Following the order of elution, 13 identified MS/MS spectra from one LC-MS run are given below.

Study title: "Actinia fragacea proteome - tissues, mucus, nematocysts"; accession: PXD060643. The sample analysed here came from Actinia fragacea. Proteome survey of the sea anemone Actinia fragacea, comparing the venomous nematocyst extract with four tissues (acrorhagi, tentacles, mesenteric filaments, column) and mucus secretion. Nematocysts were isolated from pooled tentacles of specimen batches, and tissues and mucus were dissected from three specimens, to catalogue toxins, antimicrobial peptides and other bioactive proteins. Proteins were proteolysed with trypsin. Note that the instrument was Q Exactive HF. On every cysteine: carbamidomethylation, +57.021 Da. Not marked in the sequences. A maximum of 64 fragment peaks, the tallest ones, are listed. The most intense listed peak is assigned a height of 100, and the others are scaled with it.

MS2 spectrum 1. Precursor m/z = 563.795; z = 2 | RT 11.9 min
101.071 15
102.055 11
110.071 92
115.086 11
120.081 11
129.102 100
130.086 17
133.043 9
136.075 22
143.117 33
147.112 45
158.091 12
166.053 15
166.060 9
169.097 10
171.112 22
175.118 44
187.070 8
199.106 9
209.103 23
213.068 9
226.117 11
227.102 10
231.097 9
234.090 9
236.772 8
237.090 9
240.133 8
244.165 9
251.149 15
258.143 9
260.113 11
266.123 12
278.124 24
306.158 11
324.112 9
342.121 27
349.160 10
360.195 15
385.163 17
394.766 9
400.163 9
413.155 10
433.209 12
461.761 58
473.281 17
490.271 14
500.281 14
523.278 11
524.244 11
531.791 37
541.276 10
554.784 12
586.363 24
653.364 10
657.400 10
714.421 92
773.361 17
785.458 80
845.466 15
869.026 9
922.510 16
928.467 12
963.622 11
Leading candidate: M(+15.99)GHAGAIIAGGR - 0.99
Molecular formula: C46H79N17O14S
Matched intensity: 51%
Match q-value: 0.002
Fragment matches: y(1) (175.12), y(4) (360.20), y(5) (473.28), y(6) (586.36), y(7) (657.40), y(8) (714.42), y(9) (785.46), y(10) (922.51), y(10)^2 (461.76), y(11)^2 (490.27), b(3) (342.12), b(4) (413.16), y(1)-NH3 (158.09), b(3)-CH4SO (278.12), b(3)-H2O (324.11), b(4)-CH4SO (349.16), a(4) (385.16), p-CH4SO^2 (531.79), p-H2O^2 (554.78), internal HA (209.10), internal GHA (266.12), imm(H) (110.07)

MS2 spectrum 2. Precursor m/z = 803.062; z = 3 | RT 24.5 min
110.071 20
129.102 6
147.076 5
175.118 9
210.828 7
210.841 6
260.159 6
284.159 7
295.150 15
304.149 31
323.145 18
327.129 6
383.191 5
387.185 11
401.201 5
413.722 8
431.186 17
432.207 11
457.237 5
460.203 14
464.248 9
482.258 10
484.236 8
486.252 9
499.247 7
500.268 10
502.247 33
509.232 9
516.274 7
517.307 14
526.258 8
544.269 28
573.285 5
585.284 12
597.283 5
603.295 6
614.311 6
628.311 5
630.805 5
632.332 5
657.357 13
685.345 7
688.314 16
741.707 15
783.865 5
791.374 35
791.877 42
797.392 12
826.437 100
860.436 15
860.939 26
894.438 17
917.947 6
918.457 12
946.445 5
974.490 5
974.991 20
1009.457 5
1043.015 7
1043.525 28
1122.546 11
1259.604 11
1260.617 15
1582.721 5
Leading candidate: GGAHHLDLRPSNPNDPPDVTAAR - 0.90
Molecular formula: C101H159N35O34
Matched intensity: 51%
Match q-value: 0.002
Fragment matches: y(1) (175.12), y(5) (517.31), y(6) (632.33), y(8) (826.44), y(8)^2 (413.72), y(16)^2 (860.44), y(17)^2 (917.95), y(18)^2 (974.49), y(19)^2 (1043.02), b(4) (323.15), b(5) (460.20), b(6) (573.29), b(7) (688.31), b(8)^2 (401.20), b(12)^2 (628.31), b(15)^2 (791.37), a(4) (295.15), a(5) (432.21), p-NH3^3 (797.39), internal PND (327.13), internal DVTA (387.19), internal PDVTA (484.24), imm(H) (110.07), b(15)^2 M+1 (791.88), y(16)^2 M+1 (860.94), y(17)^2 M+1 (918.46)

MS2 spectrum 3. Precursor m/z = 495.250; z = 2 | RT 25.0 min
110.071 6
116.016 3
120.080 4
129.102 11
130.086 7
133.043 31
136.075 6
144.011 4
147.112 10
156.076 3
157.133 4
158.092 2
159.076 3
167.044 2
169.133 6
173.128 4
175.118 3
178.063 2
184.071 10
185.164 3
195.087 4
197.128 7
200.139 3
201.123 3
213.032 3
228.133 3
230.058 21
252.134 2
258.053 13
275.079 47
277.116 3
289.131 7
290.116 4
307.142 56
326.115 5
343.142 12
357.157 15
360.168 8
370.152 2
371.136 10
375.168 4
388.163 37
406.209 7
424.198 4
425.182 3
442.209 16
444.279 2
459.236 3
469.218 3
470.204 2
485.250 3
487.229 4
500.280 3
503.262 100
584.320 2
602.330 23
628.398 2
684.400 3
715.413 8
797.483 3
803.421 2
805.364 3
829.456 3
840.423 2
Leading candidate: CNLVPVCK - 0.99
Molecular formula: C41H72N12O12S2
Matched intensity: 73%
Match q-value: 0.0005
Fragment matches: y(1) (147.11), y(2) (307.14), y(3) (406.21), y(4) (503.26), y(4)^2 (252.13), y(5) (602.33), y(6) (715.41), y(7) (829.46), b(2) (275.08), b(3) (388.16), b(4) (487.23), y(1)-H2O (129.10), y(1)-NH3 (130.09), y(2)-H2O (289.13), y(2)-NH3 (290.12), y(4)-H2O (485.25), b(2)-NH3 (258.05), b(3)-H2O (370.15), b(3)-NH3 (371.14), b(4)-H2O (469.22), b(4)-NH3 (470.20), a(1) (133.04), a(3) (360.17), a(4) (459.24), internal VP-CO (169.13), internal VP (197.13), internal NL-CO (200.14), internal NL (228.13), internal PVC (357.16)

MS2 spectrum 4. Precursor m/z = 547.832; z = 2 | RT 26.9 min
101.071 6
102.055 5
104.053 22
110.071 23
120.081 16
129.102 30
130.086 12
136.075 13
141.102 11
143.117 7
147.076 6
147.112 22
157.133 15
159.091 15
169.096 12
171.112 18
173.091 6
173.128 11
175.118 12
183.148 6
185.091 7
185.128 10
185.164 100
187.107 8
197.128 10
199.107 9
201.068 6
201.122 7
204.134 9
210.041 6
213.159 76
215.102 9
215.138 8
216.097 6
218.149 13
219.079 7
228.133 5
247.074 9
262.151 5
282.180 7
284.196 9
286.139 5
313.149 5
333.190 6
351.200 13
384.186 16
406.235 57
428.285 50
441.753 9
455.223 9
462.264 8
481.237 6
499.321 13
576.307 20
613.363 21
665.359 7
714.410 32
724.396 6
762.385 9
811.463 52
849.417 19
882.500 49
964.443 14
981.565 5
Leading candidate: IVAPTNAPIAK - 0.99
Molecular formula: C50H87N13O14
Matched intensity: 66%
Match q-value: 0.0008
Fragment matches: y(1) (147.11), y(2) (218.15), y(4) (428.29), y(5) (499.32), y(6) (613.36), y(7) (714.41), y(8) (811.46), y(8)^2 (406.24), y(9) (882.50), y(9)^2 (441.75), y(10) (981.57), b(2) (213.16), b(3) (284.20), y(1)-H2O (129.10), y(1)-NH3 (130.09), y(2)-NH3 (201.12), a(2) (185.16), internal AP-CO (141.10), internal VA-CO (143.12), internal IA-CO (157.13), internal AP (169.10), internal VA (171.11), internal IA (185.13), internal PT (199.11), internal TN (216.10), internal API (282.18), internal PTN (313.15), internal APTN (384.19), internal PTNAP (481.24)

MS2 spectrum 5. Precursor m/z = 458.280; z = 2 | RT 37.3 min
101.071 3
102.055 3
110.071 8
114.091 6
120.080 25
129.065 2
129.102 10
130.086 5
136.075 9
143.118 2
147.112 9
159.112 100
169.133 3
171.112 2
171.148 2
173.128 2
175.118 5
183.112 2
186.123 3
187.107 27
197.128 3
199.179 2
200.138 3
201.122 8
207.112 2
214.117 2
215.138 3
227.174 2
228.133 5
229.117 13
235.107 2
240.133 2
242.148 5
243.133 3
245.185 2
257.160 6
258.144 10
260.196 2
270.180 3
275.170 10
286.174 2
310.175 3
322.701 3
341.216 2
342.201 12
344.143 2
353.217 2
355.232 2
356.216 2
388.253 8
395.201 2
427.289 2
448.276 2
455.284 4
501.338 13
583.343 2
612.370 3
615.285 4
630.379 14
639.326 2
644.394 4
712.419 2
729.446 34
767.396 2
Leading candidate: SVVELLQK - 0.99
Molecular formula: C41H74N10O13
Matched intensity: 72%
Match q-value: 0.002
Fragment matches: y(1) (147.11), y(2) (275.17), y(3) (388.25), y(4) (501.34), y(5) (630.38), y(6) (729.45), b(2) (187.11), b(3) (286.17), y(1)-H2O (129.10), y(1)-NH3 (130.09), y(2)-H2O (257.16), y(2)-NH3 (258.14), y(5)-H2O (612.37), y(6)-NH3 (712.42), a(2) (159.11), internal LL-CO (199.18), internal VE-CO (201.12), internal EL-CO (215.14), internal LL (227.17), internal VE (229.12), internal LQ (242.15), internal EL (243.13), internal VEL (342.20), internal LLQ (355.23), internal ELL (356.22), internal VELL (455.28), imm(Q) (101.07), imm(E) (102.06)

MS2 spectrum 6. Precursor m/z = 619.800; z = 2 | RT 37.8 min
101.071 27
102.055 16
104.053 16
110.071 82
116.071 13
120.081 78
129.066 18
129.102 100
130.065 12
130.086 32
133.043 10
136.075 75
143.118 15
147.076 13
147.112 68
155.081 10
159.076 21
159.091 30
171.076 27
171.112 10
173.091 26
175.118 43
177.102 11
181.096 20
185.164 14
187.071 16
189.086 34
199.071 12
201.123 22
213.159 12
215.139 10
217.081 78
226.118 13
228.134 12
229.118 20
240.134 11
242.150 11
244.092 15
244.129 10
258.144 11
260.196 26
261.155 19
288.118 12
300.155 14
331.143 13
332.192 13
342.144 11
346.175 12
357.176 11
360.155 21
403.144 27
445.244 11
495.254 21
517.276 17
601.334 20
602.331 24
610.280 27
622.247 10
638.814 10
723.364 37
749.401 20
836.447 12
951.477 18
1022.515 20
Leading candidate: TDADIIDYANK - 0.99
Molecular formula: C53H83N13O21
Matched intensity: 42%
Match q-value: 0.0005
Fragment matches: y(1) (147.11), y(2) (261.16), y(3) (332.19), y(4) (495.25), y(5) (610.28), y(6) (723.36), y(7) (836.45), y(8) (951.48), y(9) (1022.52), b(2) (217.08), b(3) (288.12), b(4) (403.14), y(1)-H2O (129.10), y(1)-NH3 (130.09), y(2)-NH3 (244.13), b(2)-H2O (199.07), a(2) (189.09), internal ADI (300.16), imm(Y) (136.08)

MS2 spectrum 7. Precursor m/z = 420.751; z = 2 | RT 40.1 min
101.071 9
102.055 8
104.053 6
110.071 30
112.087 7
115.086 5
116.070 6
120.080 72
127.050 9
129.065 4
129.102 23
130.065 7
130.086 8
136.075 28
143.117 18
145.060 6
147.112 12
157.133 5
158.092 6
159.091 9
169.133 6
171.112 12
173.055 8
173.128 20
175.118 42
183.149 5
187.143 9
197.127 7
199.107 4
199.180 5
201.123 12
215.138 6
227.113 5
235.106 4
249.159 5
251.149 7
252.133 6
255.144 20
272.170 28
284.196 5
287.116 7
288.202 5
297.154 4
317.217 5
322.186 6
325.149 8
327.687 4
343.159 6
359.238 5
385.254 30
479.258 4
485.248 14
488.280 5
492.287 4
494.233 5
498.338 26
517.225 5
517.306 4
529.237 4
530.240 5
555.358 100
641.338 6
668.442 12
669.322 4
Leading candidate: GDLGLLPR - 0.99
Molecular formula: C37H65N11O11
Matched intensity: 39%
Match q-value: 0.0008
Fragment matches: y(1) (175.12), y(2) (272.17), y(3) (385.25), y(4) (498.34), y(5) (555.36), y(6) (668.44), b(2) (173.06), b(4) (343.16), y(1)-NH3 (158.09), y(2)-NH3 (255.14), b(4)-H2O (325.15), a(2) (145.06), internal LGL (284.20), imm(R-NH3) (112.09)

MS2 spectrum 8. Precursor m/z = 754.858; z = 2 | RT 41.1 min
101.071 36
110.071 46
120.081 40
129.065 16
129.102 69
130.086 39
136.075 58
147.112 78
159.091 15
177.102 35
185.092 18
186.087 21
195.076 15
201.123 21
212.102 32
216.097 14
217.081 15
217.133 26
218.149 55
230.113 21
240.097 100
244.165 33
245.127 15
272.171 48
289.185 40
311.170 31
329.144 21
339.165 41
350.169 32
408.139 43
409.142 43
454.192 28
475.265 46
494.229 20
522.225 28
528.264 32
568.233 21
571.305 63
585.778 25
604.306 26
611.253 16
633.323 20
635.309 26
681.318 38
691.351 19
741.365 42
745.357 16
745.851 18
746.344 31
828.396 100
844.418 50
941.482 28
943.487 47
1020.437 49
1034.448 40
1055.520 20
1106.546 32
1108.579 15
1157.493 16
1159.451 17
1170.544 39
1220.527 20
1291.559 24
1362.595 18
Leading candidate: (-17.03)-QQVDNLSHEWAAK - 0.99
Molecular formula: C66H97N19O22
Matched intensity: 58%
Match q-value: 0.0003
Fragment matches: y(1) (147.11), y(2) (218.15), y(3) (289.19), y(4) (475.27), y(5) (604.31), y(6) (741.37), y(7) (828.40), y(8) (941.48), y(9) (1055.52), y(9)^2 (528.26), y(10) (1170.54), y(10)^2 (585.78), y(11)^2 (635.31), b(2) (240.10), b(3) (339.17), b(4) (454.19), b(5) (568.23), b(6) (681.32), b(9) (1034.45), b(10) (1220.53), b(11) (1291.56), b(12) (1362.60), y(1)-H2O (129.10), y(1)-NH3 (130.09), y(2)-NH3 (201.12), a(2) (212.10), a(3) (311.17), p-H2O^2 (745.85), p-NH3^2 (746.34), internal VDN (329.14), imm(Q) (101.07), imm(H) (110.07), imm(W) (159.09)

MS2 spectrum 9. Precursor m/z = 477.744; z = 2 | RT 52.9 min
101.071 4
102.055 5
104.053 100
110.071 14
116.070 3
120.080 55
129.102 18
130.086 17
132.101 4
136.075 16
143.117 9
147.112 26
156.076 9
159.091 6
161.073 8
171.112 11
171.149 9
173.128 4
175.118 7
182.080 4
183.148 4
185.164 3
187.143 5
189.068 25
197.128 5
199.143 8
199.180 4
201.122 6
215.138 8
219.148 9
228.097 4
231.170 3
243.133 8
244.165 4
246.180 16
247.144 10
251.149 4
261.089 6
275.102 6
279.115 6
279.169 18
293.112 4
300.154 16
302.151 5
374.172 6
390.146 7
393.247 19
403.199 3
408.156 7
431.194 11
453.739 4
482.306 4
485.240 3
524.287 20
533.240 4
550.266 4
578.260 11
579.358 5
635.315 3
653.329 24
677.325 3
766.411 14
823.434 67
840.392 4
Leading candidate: MGLEMFVK - 0.99
Molecular formula: C43H71N9O11S2
Matched intensity: 73%
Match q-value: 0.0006
Fragment matches: y(1) (147.11), y(2) (246.18), y(3) (393.25), y(4) (524.29), y(5) (653.33), y(6) (766.41), y(7) (823.43), b(2) (189.07), b(3) (302.15), b(4) (431.19), y(1)-H2O (129.10), y(1)-NH3 (130.09), y(5)-H2O (635.32), a(2) (161.07), a(4) (403.20), internal GL-CO (143.12), internal GL (171.11), internal LE-CO (215.14), internal FV-CO (219.15), internal LE (243.13), internal FV (247.14), internal EM (261.09), internal MF (279.12), internal GLE (300.15), internal LEM (374.17), internal EMF-H2O (390.15), internal EMF (408.16), imm(E) (102.06), imm(M) (104.05), imm(F) (120.08)

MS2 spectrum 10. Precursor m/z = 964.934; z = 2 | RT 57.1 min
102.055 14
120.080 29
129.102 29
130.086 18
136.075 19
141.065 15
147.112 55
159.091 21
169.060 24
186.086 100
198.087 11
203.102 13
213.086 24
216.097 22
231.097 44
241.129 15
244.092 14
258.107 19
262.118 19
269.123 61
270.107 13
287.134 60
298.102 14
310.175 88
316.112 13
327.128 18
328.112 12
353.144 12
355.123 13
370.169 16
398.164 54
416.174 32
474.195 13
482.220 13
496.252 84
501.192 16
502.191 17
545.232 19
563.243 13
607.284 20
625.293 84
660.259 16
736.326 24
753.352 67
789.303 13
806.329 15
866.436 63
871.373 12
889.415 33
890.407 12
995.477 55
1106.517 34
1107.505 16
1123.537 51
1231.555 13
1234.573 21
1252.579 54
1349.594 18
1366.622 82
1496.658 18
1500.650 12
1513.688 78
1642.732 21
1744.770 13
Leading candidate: ANTEFNEQELQEWYK - 0.99
Molecular formula: C86H121N21O30
Matched intensity: 85%
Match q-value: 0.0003
Fragment matches: y(1) (147.11), y(2) (310.18), y(3) (496.25), y(4) (625.29), y(5) (753.35), y(6) (866.44), y(7) (995.48), y(8) (1123.54), y(9) (1252.58), y(10) (1366.62), y(11) (1513.69), y(12) (1642.73), b(2) (186.09), b(3) (287.13), b(4) (416.17), b(5) (563.24), b(7) (806.33), y(1)-H2O (129.10), y(1)-NH3 (130.09), y(4)-H2O (607.28), y(5)-NH3 (736.33), y(8)-NH3 (1106.52), y(9)-H2O (1234.57), y(10)-NH3 (1349.59), y(11)-NH3 (1496.66), b(2)-NH3 (169.06), b(3)-H2O (269.12), b(3)-NH3 (270.11), b(4)-H2O (398.16), b(5)-H2O (545.23), b(6)-NH3 (660.26), b(7)-NH3 (789.30), internal NT-H2O (198.09), internal TE-CO (203.10), internal TE-H2O (213.09), internal NT (216.10), internal TE (231.10), internal NE (244.09), internal EQ (258.11), internal FN (262.12), internal NEQE (501.19), imm(E) (102.06), imm(F) (120.08), imm(Y) (136.08), imm(W) (159.09)

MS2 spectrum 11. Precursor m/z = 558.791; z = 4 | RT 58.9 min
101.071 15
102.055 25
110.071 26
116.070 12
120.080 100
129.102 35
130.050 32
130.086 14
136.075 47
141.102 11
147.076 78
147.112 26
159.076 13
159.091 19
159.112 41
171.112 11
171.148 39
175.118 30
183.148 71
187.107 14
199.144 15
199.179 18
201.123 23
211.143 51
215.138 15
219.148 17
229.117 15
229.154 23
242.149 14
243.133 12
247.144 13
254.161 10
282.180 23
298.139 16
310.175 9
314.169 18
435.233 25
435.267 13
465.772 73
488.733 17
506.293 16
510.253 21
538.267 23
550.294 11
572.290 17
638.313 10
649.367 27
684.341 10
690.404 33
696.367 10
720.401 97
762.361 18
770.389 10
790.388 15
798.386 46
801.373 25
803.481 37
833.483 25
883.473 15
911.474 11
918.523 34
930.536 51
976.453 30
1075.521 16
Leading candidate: RPFPGENIFVVGEAFHPYR - 0.99
Molecular formula: C106H150N28O26
Matched intensity: 28%
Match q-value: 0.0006
Fragment matches: y(1) (175.12), y(3) (435.23), y(4) (572.29), y(6) (790.39), y(8) (976.45), y(8)^2 (488.73), y(9) (1075.52), y(9)^2 (538.27), b(2) (254.16), b(6) (684.34), b(7) (798.39), b(8) (911.47), a(7) (770.39), a(8) (883.47), imm(E) (102.06), imm(H) (110.07), imm(F) (120.08), imm(Y) (136.08)

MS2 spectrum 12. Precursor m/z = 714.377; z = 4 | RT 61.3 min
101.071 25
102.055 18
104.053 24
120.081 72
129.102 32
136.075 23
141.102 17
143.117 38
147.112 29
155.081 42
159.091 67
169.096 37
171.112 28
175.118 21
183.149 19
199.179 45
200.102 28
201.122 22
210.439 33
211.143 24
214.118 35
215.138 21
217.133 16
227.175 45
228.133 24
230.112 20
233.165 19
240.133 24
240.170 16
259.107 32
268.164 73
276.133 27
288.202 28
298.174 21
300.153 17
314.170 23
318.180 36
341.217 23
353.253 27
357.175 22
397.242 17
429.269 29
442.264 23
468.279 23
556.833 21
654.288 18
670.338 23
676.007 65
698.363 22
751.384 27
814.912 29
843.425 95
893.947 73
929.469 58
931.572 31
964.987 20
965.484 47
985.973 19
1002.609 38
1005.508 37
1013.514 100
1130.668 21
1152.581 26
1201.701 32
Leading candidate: GPLIFIGMPAATGGASGAHFYRPPAELR - 0.90
Molecular formula: C131H200N36O34S
Matched intensity: 43%
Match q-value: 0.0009
Fragment matches: y(1) (175.12), y(2) (288.20), y(15)^2 (814.91), y(16)^2 (843.43), y(17)^2 (893.95), y(18)^2 (929.47), y(19)^2 (964.99), y(20)^2 (1013.51), y(20)^3 (676.01), b(2) (155.08), b(3) (268.16), y(11)-NH3^2 (670.34), y(12)-H2O^2 (698.36), a(3) (240.17), internal ATG (230.11), internal PAA (240.13), internal AEL (314.17), internal FIG (318.18), imm(E) (102.06), imm(M) (104.05), imm(F) (120.08), imm(Y) (136.08)

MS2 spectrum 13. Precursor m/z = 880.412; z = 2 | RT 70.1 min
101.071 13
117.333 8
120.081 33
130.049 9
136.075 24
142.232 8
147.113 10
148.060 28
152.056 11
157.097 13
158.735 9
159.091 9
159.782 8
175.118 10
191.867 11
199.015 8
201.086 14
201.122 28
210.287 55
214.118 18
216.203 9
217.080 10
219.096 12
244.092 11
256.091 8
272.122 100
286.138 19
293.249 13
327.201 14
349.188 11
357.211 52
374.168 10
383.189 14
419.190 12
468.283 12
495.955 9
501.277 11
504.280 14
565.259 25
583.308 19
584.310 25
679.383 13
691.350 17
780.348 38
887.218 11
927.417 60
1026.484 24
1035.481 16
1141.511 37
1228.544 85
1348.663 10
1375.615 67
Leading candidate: VGDIFSDVFSQSEMAK - 0.99
Molecular formula: C77H118N18O27S
Matched intensity: 51%
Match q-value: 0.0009
Fragment matches: y(1) (147.11), y(3) (349.19), y(5) (565.26), y(7) (780.35), y(8) (927.42), y(9) (1026.48), y(10) (1141.51), y(11) (1228.54), y(12) (1375.62), b(2) (157.10), b(3) (272.12), y(2)-NH3 (201.12), internal SE (217.08), internal GDI (286.14), imm(Q) (101.07), imm(F) (120.08)